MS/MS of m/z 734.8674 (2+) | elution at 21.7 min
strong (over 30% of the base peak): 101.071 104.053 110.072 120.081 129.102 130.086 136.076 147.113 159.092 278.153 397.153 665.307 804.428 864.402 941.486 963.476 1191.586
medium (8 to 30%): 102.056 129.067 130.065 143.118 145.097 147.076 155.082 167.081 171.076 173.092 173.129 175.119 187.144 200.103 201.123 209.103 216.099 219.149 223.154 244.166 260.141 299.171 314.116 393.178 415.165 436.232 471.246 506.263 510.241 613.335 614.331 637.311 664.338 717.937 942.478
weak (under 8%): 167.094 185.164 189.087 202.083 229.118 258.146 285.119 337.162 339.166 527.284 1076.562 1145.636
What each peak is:
ion	m/z
y1 +K	147.113
y2 +M	278.153
y3 +D	393.178
y4 +I	506.263
y7 +AQV	804.428
y8 +H	941.486
y8 2+	471.246
b3 +(pyro)-QMA	314.116
b4 +T	415.165
b6 +LH	665.307
b8 +AQ	864.402
b9 +V	963.476
b10 +I	1076.562
b11 +D	1191.586
y1-H2O	129.102
y1-NH3	130.086
y2-H2O	260.141
b4-H2O	397.153
b5-H2O	510.241
a6	637.311
int. AT-CO	145.097
int. AT-H2O	155.082
int. AT	173.092
int. AQ	200.103
int. ID-CO	201.123
int. HA	209.103
int. ID	229.118
int. AQV	299.171
int. HAQ	337.162
int. HAQV	436.232
Q immonium	101.071
M immonium	104.053
H immonium	110.072
Possible peptides:
1. (pyro)-QMATLHAQVIDMK | 99%
Formula: C63H105N17O19S2 | Calculated monoisotopic mass: 1467.7214 Da | Bond coverage: 9 of 12

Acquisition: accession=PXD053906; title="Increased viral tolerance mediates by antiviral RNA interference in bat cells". The sample is from Pteropus alecto. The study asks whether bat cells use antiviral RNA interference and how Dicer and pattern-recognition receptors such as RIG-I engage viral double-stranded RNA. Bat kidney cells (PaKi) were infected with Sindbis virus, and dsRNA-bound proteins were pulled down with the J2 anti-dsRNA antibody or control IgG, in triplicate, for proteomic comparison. Experimental condition: strain: PaKi (bat kidney cell line); material: cell lysate immunoprecipitate; treatment: Sindbis virus (SINV-GFP) infection; dose: MOI 0.5; time: 24 h post infection; extract: IgG control pull-down. The enzyme used for digestion was trypsin. Recorded with HCD fragmentation (instrument: Q Exactive HF).